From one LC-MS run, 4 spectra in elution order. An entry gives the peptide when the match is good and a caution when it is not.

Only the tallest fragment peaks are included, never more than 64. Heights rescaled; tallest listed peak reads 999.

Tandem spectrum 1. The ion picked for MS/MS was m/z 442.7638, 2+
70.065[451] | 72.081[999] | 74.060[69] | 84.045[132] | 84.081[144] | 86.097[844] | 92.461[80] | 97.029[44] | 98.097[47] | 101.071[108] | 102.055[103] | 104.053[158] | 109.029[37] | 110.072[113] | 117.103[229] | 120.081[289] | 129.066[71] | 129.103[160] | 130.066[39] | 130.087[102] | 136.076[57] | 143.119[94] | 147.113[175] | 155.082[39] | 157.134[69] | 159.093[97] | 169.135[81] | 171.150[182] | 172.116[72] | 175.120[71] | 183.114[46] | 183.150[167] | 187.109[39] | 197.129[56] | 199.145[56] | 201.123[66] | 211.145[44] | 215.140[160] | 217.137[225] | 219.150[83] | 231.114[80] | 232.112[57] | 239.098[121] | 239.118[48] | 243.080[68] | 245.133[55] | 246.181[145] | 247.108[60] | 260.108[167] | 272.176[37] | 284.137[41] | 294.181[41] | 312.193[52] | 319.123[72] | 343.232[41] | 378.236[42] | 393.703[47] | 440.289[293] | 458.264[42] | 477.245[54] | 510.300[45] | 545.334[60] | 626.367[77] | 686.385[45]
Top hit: KQLGDPVK, 35% or other, 65%
Assigned peaks: 70.065 (imm P) | 72.081 (imm V) | 84.045 (imm Q-NH3) | 84.081 (imm K-NH3) | 86.097 (imm L/I) | 101.071 (imm Q) | 129.103 (y1-H2O) | 130.087 (y1-NH3) | 147.113 (y1) | 246.181 (y2) | 343.232 (y3) | 458.264 (y4)

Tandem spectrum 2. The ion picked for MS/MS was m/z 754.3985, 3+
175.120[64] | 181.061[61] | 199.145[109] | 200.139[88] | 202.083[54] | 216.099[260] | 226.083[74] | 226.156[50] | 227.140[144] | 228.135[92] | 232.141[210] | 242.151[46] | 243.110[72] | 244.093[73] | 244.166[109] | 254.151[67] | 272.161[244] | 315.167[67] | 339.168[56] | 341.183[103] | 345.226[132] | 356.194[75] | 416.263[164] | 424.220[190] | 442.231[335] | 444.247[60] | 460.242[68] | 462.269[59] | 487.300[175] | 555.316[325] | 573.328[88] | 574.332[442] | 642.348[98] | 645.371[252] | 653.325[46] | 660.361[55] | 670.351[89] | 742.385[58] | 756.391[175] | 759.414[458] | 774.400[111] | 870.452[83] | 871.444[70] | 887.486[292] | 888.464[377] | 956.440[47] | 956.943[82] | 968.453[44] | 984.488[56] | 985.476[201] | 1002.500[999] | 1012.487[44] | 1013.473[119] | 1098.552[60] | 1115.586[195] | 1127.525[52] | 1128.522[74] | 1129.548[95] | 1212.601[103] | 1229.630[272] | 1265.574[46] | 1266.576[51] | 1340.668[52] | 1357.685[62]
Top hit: VIFLFC[+57.0215]LKIDLDYFQNGR, 45% or other, 55%
Assigned peaks: 175.120 (y1) | 232.141 (y2) | 1012.487 (y8) | 1127.525 (y9)

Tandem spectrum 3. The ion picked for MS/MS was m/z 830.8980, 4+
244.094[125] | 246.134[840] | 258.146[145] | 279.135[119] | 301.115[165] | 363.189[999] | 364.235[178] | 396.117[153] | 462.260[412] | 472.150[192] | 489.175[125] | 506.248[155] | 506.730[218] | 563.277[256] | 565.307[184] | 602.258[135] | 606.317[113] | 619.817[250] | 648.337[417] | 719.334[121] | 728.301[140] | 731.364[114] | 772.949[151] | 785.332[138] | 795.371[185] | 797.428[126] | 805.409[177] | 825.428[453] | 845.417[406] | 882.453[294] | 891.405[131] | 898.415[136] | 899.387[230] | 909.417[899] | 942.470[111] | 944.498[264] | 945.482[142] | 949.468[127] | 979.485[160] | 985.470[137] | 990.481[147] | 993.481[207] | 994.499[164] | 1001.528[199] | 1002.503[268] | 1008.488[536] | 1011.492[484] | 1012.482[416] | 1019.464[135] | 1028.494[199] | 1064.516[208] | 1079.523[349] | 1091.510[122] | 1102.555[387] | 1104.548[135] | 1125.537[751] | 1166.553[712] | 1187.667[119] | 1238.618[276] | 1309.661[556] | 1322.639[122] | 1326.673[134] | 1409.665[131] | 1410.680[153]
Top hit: unassigned

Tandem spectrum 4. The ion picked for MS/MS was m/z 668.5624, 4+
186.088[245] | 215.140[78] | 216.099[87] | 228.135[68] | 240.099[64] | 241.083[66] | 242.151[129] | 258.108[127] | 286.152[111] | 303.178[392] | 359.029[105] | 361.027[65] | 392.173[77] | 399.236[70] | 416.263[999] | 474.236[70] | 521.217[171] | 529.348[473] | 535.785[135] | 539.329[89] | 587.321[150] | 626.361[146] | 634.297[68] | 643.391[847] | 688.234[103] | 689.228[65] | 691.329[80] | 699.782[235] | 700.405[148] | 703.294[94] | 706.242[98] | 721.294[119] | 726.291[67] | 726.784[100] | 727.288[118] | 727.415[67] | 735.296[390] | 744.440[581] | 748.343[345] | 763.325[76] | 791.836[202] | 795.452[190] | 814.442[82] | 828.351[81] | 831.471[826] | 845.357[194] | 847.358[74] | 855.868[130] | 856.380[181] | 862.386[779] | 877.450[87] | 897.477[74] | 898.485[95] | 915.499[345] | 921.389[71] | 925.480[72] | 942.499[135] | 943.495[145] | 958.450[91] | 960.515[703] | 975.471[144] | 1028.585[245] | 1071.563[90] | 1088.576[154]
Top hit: no reliable match

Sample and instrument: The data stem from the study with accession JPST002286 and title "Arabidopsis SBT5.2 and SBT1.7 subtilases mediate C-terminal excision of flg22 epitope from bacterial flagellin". The sample: organism: Arabidopsis thaliana; strain: Columbia; material: submerged culture medium; genotype: wild type; medium: B5 liquid medium with 1% sucrose; extract: Lys-C/trypsin digest. Enzyme: trypsin. Peptides were fragmented with HCD and the spectra were recorded on Q Exactive.